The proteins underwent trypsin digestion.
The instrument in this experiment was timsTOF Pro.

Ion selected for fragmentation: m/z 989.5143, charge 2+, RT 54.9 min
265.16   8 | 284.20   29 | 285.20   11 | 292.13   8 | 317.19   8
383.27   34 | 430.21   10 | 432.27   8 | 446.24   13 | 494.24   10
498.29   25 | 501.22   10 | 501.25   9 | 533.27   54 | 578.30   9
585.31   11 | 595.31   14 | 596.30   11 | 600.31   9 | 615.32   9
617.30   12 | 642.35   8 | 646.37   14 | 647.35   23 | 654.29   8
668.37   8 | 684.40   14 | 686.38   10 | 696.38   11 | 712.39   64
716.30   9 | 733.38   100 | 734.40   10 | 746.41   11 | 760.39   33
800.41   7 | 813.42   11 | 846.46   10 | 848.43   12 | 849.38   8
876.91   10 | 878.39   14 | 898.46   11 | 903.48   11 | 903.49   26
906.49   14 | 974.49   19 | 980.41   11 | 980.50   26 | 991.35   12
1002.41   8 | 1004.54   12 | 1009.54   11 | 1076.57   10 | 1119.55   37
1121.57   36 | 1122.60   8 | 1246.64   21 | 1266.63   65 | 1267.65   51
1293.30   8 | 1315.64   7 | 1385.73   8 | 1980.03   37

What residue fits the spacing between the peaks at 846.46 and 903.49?
The residue mass of glycine (G) is 57.02, which matches the gap of 57.03.

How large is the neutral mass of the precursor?
A neutral mass of 1977.014 Da follows from (m/z − 1.00728) × 2.

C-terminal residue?
Arginine, written R.

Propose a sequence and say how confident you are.
ALVVDDVFDTGLSLSEAAR [99%]

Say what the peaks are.
- 284.20: b3
- 317.19: y3
- 383.27: b4
- 446.24: y4
- 498.29: b5
- 533.27: y5
- 595.31: b6-18
- 684.40: a7
- 712.39: b7
- 733.38: y7
- 846.46: y8
- 903.49: y9
- 974.49: b9
- 980.50: prec-18^2
- 1004.54: y10
- 1119.55: y11
- 1266.63: y12

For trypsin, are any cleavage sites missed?
No.

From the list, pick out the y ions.
y3, y4, y5, y7, y8, y9, y10, y11 and y12.